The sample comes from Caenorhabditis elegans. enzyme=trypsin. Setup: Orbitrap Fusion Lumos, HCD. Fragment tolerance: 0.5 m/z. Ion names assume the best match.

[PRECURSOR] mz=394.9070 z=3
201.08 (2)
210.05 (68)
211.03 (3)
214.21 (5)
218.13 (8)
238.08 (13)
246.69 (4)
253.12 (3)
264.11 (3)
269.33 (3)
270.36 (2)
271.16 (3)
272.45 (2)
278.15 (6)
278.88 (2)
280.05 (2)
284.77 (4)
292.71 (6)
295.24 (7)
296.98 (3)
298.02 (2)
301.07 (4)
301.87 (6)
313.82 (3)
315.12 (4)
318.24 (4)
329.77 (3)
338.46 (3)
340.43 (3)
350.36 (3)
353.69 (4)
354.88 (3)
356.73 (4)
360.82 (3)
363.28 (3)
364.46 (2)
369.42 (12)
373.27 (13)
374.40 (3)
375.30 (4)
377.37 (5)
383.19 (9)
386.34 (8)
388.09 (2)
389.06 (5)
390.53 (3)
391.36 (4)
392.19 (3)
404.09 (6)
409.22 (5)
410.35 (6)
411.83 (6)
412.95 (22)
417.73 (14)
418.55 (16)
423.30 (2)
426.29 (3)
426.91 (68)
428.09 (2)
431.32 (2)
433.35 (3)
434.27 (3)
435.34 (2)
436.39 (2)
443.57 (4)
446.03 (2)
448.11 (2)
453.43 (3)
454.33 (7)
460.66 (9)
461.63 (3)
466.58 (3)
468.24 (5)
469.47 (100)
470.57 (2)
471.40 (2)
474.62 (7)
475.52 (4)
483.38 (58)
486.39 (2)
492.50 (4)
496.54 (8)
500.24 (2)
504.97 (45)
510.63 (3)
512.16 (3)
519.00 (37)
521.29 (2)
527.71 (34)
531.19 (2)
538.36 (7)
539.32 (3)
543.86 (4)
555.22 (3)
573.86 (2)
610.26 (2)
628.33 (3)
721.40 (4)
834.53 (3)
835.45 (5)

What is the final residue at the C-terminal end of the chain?
Lysine, i.e. K.

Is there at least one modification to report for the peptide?
No, none to report.

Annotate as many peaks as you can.
210.05 is y4++ | 218.13 is y2 | 271.16 is b2 | 383.19 is b6++ | 417.73 is b7-H2O++ | 418.55 is b7-NH3++ or y4 | 426.91 is b7++ | 483.38 is b8++ | 504.97 is y9-H2O++ | 519.00 is b9++ | 555.22 is b4 | 628.33 is y6

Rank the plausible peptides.
RNRQPLSLAK
Est. probability: 0.99
Lower-ranked matches: n/a

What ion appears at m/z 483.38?
The peak at m/z 483.38 belongs to b8++, i.e. the first 8 residues (RNRQPLSL), charge 2+.

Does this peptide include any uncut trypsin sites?
Cleavage was missed after R1 and R3, for a total of 2.

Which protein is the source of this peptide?
Large ribosomal subunit protein eL18 (rpl-18, O45946), residues 56 to 65.